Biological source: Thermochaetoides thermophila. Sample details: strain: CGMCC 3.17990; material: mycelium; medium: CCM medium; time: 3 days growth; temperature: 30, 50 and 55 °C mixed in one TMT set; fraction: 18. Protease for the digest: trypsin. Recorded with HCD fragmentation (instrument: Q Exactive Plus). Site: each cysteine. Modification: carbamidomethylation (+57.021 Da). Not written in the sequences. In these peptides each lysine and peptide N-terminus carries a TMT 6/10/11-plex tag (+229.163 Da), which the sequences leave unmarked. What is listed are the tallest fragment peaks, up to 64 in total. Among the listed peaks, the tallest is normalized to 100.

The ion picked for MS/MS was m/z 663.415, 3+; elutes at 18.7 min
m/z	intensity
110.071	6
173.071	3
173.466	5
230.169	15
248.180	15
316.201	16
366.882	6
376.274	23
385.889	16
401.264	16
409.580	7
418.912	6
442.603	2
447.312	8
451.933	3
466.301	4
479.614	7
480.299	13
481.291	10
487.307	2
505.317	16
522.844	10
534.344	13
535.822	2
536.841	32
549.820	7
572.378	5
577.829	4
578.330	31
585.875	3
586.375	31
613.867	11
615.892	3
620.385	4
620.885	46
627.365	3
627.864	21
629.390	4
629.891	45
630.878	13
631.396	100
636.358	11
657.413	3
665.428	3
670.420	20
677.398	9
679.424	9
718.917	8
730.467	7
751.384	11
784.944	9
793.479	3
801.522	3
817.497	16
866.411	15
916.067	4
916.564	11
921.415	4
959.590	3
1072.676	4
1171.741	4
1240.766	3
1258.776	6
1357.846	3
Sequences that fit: {"KVDGTLVSVPSAK": "almost certain, 99%"}
PTMs: only the fixed ones; Molecular formula: C81[13C]12H161N18[15N]3O25; Calculated monoisotopic mass: 1987.2286 Da; Intensity explained: 60%; Cleavages seen: 9 of 12; Source protein: RNA cytidine acetyltransferase (NAT10, G0S273); Protein positions: 1025-1037; Taxon: Chaetomium thermophilum; Order not fixed by the main ion series: K1-D3, G4-T5
Fragment ions:
y4: 631.396
b8-H2O++: 620.885
b8++: 629.891
b6++: 536.841
b7++: 586.375
y1: 376.274
b9-H2O++: 670.420
y6: 817.497
b3++: 401.264
y4++: 316.201
cleaved tag: 230.169
y3: 534.344
b5++: 480.299
y7: 916.564
b9++: 679.424
y2: 447.312
y5: 730.467
b8: 1258.776
b6: 1072.676
b7: 1171.741
b9: 1357.846
b8-H2O: 1240.766
precursor-H2O+++: 657.413
b3: 801.522
b5: 959.590